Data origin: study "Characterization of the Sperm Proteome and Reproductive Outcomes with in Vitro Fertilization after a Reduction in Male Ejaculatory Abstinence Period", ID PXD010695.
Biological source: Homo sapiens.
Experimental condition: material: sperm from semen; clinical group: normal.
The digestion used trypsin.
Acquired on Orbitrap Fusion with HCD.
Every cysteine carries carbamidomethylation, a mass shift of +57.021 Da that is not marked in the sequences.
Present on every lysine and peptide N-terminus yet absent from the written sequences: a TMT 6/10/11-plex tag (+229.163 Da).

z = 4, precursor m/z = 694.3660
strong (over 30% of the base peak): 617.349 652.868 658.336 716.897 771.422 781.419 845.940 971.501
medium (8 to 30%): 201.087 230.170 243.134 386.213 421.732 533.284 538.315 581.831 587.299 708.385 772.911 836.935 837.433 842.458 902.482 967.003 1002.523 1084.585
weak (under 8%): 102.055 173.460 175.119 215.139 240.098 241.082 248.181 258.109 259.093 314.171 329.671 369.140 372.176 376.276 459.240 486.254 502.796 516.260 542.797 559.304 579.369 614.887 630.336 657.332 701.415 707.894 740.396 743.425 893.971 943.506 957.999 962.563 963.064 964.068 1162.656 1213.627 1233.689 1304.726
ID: NDGAALAELEEQAASANKPNFR (almost certain)
Elemental formula: C113[13C]8H194N32[15N]2O40
Precursor mass error: -1.9 ppm
Bonds covered: 17 of 21
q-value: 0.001
Taxon: Homo sapiens
Precursor neutral mass: 2773.435 Da
Specificity: one end was not made by the enzyme
Residues whose order the peaks leave open: N1-D2, N17-K18, P19-F21
Peaks accounted for:
ion	m/z
y1+	175.12
y4+	533.28
y6++	502.80
y7++	538.32
y8+	1162.66
y8++	581.83
y9+	1233.69
y9++	617.35
y10+	1304.73
y10++	652.87
y11++	716.90
y12++	781.42
y13++	845.94
y14++	902.48
y15++	967.00
y16++	1002.52
b2+	459.24
b3+	516.26
b4+	587.30
b5+	658.34
b6+	771.42
b7+	842.46
b8+	971.50
b9+	1084.59
b10+	1213.63
y11-H2O++	707.89
y11-NH3++	708.39
y12-NH3++	772.91
y13-H2O++	836.94
y13-NH3++	837.43
y14-NH3++	893.97
y15-H2O++	958.00
a4+	559.30
a6+	743.43
a8+	943.51
internal AE	201.09
internal EL-CO	215.14
internal EQ-H2O	240.10
internal EE-H2O	241.08
internal EL	243.13
internal EQ	258.11
internal EE	259.09
internal LAE	314.17
internal ELE	372.18
immonium E	102.06
whole tag	230.17